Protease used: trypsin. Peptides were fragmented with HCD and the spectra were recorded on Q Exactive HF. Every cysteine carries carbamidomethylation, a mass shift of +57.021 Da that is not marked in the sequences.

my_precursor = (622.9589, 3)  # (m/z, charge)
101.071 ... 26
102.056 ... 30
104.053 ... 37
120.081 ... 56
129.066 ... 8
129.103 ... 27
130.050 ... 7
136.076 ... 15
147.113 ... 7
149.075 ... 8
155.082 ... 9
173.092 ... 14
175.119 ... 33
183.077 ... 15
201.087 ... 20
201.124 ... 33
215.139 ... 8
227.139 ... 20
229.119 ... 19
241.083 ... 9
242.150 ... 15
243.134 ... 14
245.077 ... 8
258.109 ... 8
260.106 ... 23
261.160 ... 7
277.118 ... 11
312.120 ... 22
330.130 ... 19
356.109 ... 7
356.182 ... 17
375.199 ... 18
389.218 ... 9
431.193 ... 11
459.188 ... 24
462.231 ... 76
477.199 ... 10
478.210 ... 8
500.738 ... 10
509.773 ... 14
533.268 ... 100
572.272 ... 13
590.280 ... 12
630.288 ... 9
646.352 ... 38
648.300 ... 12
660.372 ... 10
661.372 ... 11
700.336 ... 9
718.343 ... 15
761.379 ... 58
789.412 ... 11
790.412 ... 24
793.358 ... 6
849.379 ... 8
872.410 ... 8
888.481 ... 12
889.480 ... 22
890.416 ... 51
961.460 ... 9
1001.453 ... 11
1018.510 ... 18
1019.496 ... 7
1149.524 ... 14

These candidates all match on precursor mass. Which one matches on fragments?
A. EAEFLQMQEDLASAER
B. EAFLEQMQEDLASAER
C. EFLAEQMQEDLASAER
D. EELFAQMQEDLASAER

Answer: A
For the b and y ions, the match counts are 14 for A, 12 for B, 12 for C and 11 for D.

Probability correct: 99%
Annotated peaks:
y5: 533.268
y4: 462.231
y7: 761.379
imm F: 120.081
y8: 890.416
y6: 646.352
imm M: 104.053
y1: 175.119
internal DL-CO: 201.124
a1: 102.056
imm Q: 101.071
b4-H2O: 459.188
internal QM: 260.106
b3-H2O: 312.120
b2: 201.087
b3: 330.130
internal DL: 229.119
y3: 375.199
internal LQ: 242.150
b6: 718.343
b2-H2O: 183.077
a2: 173.092
y10: 1149.524
b5-H2O: 572.272
b5: 590.280
internal EF: 277.118
y9-NH3: 1001.453
b4: 477.199
y9-H2O^2+: 500.738
y11-H2O^2+: 630.288
b6-H2O: 700.336
internal FLQ: 389.218
internal QE: 258.109
internal ED: 245.077
y8-H2O: 872.410
b7: 849.379
internal FL: 261.160